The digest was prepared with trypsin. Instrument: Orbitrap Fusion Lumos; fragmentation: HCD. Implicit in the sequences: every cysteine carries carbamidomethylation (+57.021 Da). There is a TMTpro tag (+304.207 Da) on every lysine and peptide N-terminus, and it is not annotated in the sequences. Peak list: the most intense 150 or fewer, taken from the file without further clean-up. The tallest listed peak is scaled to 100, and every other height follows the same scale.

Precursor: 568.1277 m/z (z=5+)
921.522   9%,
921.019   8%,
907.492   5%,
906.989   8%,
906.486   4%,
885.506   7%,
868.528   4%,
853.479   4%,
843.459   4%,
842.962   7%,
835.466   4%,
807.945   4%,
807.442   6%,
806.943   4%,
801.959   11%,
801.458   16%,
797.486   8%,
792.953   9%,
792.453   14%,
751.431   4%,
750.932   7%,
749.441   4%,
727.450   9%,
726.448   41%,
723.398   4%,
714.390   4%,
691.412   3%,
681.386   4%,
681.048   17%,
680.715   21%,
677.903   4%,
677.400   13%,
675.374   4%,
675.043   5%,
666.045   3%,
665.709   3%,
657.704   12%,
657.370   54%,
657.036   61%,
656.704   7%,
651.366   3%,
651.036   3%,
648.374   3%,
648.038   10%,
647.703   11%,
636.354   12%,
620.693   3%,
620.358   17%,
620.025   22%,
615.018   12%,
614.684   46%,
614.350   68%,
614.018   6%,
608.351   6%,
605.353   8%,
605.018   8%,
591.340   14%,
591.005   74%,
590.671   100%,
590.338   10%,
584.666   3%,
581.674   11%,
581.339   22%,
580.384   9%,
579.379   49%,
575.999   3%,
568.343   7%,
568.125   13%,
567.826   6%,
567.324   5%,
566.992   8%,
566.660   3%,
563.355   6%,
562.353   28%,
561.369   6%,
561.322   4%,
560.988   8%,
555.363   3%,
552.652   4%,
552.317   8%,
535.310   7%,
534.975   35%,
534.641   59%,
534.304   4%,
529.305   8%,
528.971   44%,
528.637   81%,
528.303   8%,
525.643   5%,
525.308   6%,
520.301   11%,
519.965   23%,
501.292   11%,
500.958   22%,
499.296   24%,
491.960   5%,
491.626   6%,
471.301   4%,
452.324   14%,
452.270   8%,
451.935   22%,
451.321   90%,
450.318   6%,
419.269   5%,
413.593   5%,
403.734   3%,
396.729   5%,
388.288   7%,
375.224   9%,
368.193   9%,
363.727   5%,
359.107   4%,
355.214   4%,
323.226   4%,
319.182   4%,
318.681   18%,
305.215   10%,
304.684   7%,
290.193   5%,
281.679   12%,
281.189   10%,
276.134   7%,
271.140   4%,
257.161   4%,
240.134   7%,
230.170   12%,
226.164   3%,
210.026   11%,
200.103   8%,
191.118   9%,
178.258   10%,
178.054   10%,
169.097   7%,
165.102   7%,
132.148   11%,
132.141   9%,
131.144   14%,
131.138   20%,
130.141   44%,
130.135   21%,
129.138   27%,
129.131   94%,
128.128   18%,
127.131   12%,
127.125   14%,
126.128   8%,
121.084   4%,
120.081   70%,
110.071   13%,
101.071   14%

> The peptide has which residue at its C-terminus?
It is lysine (K).

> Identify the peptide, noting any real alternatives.
GHHLGKDFTPAAQAAFQK
Assignment confidence: confident, 99%

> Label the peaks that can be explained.
- y1, 451.321
- y1^2, 226.164
- y2, 579.379
- y2^2, 290.193
- y3, 726.448
- y3^2, 363.727
- y4, 797.486
- y5, 868.528
- b2, 499.296
- b3, 636.354
- b3^2, 318.681
- b4, 749.441
- b4^2, 375.224
- b5^2, 403.734
- b6^3, 413.593
- b7^2, 677.400
- b7^3, 451.935
- b8^2, 750.932
- b8^3, 500.958
- b9^2, 801.458
- b9^3, 534.641
- b11^2, 885.506
- b11^3, 590.671
- b12^2, 921.019
- b12^3, 614.350
- b13^3, 657.036
- b14^3, 680.715
- y2-H2O, 561.369
- y2-NH3, 562.353
- y2-NH3^2, 281.679
- y3-NH3^2, 355.214
- b9-H2O^2, 792.453
- a2, 471.301
- prec^5, 568.125
- internal PA, 169.097
- internal AQ, 200.103
- internal PAA, 240.134
- internal AAQ, 271.140
- internal FQ, 276.134
- internal PAAQ, 368.193
- Imm-Q, 101.071
- Imm-H, 110.071
- Imm-F, 120.081
- cleaved tag, 305.215
- reporter, 126.128
- reporter, 127.125
- reporter, 127.131
- reporter, 128.128
- reporter, 129.131
- reporter, 129.138
- reporter, 130.135
- reporter, 130.141
- reporter, 131.138
- reporter, 131.144
- reporter, 132.141
- reporter, 132.148
- Imm-F+i, 121.084
- b3^2+i, 319.182
- b7^3+i, 452.270
- y1+i, 452.324
- b8^3+i, 501.292
- b9^3+i, 534.975
- b9^3+2i, 535.310
- y2-NH3+i, 563.355
- y2+i, 580.384
- b11^3+i, 591.005
- b11^3+2i, 591.340
- b12^3+i, 614.684
- b12^3+2i, 615.018
- b13^3+i, 657.370
- b13^3+2i, 657.704
- b7^2+i, 677.903
- b14^3+i, 681.048
- b14^3+2i, 681.386
- y3+i, 727.450
- b8^2+i, 751.431
- b9-H2O^2+i, 792.953
- b9^2+i, 801.959
- b12^2+i, 921.522

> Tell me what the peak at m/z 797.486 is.
m/z 797.486, ion y4, the last 4 residues (AFQK), charge 1+.

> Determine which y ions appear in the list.
y1, y2, y3, y4 and y5.